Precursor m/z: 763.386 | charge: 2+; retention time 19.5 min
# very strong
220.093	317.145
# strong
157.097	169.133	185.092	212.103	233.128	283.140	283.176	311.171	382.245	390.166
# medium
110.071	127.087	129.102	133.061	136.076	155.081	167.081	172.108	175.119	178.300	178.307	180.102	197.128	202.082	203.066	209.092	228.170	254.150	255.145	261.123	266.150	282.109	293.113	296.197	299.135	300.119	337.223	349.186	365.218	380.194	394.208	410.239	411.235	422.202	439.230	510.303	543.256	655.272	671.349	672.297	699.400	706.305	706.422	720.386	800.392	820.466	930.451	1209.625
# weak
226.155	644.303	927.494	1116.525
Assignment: GGPVVKPGQPYEPSN
Posterior probability: 0.99
Mods: none | Molecular formula: C68H104N18O22 | Intensity explained: 57% | Bonds covered: 7 of 14 | Protein: Rhodanese domain-containing protein (O3P69_019062, A0AAW0T782) | Location: 110-124 | Species: Scylla paramamosain | Stretches of unproven order: G1-P3, K6-Q9, P10-E12
What each peak is: 133.061 y1, 136.076 immonium Y, 202.082 y2-H2O, 203.066 y2-NH3, 212.103 b3, 220.093 y2, 254.150 int(GPV), 283.140 int(PGQ), 283.176 a4, 296.197 int(PVV), 299.135 y3-H2O, 300.119 y3-NH3, 311.171 b4, 317.145 y3, 380.194 int(PGQP), 382.245 a5, 390.166 int(PYE), 410.239 b5, 411.235 int(KPGQ), 543.256 int(PGQPY), 672.297 int(PGQPYE), 706.305 y6, 820.466 b9, 1116.525 y10, 1209.625 b12

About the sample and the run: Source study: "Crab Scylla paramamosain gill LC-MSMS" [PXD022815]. The material is from Scylla paramamosain. The proteins had been digested by trypsin. Setup: Orbitrap Fusion Lumos, HCD.